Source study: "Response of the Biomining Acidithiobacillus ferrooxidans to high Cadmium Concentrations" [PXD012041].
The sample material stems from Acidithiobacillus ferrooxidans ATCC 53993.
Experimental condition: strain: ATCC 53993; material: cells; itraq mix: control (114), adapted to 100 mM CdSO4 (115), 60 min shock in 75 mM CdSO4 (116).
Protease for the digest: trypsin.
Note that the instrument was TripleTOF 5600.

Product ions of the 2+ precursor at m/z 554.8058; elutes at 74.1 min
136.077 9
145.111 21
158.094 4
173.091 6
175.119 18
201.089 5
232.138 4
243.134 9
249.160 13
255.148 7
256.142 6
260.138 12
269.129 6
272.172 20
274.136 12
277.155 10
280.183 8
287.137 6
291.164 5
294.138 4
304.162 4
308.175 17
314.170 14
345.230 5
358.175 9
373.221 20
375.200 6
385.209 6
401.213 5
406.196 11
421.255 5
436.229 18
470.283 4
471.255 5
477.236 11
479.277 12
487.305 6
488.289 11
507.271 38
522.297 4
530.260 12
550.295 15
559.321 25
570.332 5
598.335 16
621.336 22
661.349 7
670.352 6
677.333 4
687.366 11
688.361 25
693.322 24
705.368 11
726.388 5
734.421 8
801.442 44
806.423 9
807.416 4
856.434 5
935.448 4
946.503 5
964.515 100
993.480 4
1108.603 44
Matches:
- (+144.10)-YLEAIAER [99%]
Modifications: an iTRAQ 4-plex tag on the N-terminus
Chemical formula: C47[13C]3H81N12[15N]O15
Theoretical neutral mass: 1107.6046 Da
Explained intensity: 36%
Bond coverage: 7 of 7
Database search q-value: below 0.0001
Source protein: Adenylosuccinate synthetase (purA, P52151)
Measured neutral mass: 1107.597 Da
Order taken from the database: none
Assignments:
m/z 801.44: y7
m/z 688.36: y6
m/z 559.32: y5
m/z 621.34: b4
m/z 145.11: intact tag
m/z 175.12: y1
m/z 308.18: b1
m/z 550.30: b3
m/z 314.17: int(LEA)
m/z 488.29: y4
m/z 136.08: imm(Y)
m/z 358.18: y3-NH3
m/z 734.42: b5
m/z 280.18: a1
m/z 375.20: y3
m/z 385.21: int(EAIA)
m/z 287.14: y2-NH3
m/z 670.35: y6-H2O
m/z 471.26: y4-NH3
m/z 421.26: b2
m/z 304.16: y2
m/z 158.09: y1-NH3
m/z 522.30: a3